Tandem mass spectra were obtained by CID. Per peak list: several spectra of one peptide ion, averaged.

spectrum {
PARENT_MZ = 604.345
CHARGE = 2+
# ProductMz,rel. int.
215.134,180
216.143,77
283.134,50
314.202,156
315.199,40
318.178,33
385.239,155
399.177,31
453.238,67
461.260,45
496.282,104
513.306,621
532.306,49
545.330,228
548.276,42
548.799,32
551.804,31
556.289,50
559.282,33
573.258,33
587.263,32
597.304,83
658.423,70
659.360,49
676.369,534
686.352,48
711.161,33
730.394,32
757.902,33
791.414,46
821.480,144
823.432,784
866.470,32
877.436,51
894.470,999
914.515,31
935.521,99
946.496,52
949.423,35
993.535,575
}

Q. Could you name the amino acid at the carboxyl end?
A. Arginine, symbol R.

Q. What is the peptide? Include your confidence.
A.
1. TLVAFYPLAGR (prob. 0.99)

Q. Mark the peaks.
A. 215.134: b2; 314.202: b3; 318.178: int(VAF); 385.239: b4; 496.282: y5-NH3; 513.306: y5; 532.306: b5; 676.369: y6; 823.432: y7; 877.436: y8-NH3; 894.470: y8; 993.535: y9

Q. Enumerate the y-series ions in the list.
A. y5, y6, y7, y8 and y9.

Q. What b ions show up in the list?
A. b2, b3, b4 and b5.